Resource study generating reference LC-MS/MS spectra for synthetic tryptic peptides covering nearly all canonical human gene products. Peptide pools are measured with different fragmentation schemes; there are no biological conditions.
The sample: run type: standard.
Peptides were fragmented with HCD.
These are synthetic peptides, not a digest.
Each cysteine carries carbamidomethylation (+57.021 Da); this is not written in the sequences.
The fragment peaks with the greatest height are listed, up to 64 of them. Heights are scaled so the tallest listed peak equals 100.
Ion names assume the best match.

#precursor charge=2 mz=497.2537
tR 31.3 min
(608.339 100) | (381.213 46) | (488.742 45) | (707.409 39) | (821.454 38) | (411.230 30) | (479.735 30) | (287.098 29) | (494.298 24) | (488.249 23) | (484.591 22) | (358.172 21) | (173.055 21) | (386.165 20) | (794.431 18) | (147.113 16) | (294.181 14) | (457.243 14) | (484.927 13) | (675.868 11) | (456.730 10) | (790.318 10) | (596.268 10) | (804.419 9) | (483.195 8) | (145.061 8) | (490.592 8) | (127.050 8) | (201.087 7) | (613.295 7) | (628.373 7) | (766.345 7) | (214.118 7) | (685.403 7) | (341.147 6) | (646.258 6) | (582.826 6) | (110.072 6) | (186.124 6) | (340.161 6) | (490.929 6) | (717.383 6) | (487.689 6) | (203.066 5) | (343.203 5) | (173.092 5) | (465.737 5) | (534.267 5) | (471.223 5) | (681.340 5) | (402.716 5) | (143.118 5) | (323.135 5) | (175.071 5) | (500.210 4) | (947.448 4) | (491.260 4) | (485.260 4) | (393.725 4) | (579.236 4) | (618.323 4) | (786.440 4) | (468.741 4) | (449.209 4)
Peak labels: 147.113 is y1 +K | 294.181 is y2 +F | 381.213 is y3 +S | 494.298 is y4 +I | 608.339 is y5 +N | 707.409 is y6 +V | 821.454 is y7 +N | 411.230 is y7++ | 468.741 is y8++ +D | 173.055 is b2 +GD | 287.098 is b3 +N | 386.165 is b4 +V | 500.210 is b5 +N | 613.295 is b6 +I | 804.419 is y7-NH3 | 402.716 is y7-NH3++ | 596.268 is b6-NH3 | 145.061 is a2 | 358.172 is a4 | 488.249 is parent-H2O++ | 488.742 is parent-NH3++ | 186.124 is internal NV-CO | 214.118 is internal NV
Candidate: GDNVNISFK 0.99
Mods: none | Elemental formula: C43H68N12O15 | Precursor mass error: +0.1 ppm | Stretches of unproven order: none